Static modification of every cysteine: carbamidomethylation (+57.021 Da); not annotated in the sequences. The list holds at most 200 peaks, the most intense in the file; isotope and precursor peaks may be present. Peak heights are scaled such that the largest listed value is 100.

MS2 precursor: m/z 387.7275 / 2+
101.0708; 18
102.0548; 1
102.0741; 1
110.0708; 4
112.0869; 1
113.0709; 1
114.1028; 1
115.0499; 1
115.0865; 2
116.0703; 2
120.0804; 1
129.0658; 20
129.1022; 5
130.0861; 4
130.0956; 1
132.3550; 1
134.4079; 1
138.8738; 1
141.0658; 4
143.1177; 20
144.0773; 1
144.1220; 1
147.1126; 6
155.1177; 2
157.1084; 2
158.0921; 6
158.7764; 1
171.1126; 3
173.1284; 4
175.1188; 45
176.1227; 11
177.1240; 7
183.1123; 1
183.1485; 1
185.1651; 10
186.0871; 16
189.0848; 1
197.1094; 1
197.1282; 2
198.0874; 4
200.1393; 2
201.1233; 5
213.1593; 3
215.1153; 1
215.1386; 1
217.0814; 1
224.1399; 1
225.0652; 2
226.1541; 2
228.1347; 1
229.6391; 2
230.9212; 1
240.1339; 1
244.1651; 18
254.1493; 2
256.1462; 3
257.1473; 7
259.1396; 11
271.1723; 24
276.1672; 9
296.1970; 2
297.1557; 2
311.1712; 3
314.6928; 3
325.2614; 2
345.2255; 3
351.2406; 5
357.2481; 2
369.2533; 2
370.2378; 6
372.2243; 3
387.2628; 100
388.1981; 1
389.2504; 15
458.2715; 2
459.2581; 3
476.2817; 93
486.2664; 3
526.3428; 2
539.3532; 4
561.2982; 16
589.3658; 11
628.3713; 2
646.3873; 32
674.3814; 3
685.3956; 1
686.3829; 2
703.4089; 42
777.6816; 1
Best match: AGGLSLTR
Confidence: confident, 99%
Molecular formula: C32H59N11O11 | Calculated mass: 773.4396 Da | Precursor mass error: +1.2 ppm | Intensity explained: 55% | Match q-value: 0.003 | Neutral mass: 773.440 Da | Residues the ladder does not order: S5-L6
Matched peaks: 175.1188 = y(1) | 276.1672 = y(2) | 476.2817 = y(4) | 589.3658 = y(5) | 646.3873 = y(6) | 703.4089 = y(7) | 129.0658 = b(2) | 186.0871 = b(3) | 157.1084 = y(1)-H2O | 259.1396 = y(2)-NH3 | 372.2243 = y(3)-NH3 | 458.2715 = y(4)-H2O | 459.2581 = y(4)-NH3 | 229.6391 = y(4)-H2O^2 | 628.3713 = y(6)-H2O | 314.6928 = y(6)-H2O^2 | 685.3956 = y(7)-H2O | 686.3829 = y(7)-NH3 | 101.0708 = a(2) | 158.0921 = a(3) | 115.0499 = internal GG | 143.1177 = internal GL-CO | 171.1126 = internal GL | 173.1284 = internal LS-CO | 183.1123 = internal LS-H2O | 197.1282 = internal LT-H2O | 201.1233 = internal LS | 215.1386 = internal LT | 228.1347 = internal GGL | 112.0869 = imm(R-NH3) | 102.0741 = a(2) iso1 | 144.1220 = internal GL-CO iso1 | 176.1227 = y(1) iso1

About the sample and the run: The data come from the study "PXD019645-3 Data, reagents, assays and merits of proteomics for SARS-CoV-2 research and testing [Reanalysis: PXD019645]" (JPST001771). Recorded for this sample: material: cells. The proteins were cleaved with trypsin. Spectra from Orbitrap Fusion Lumos.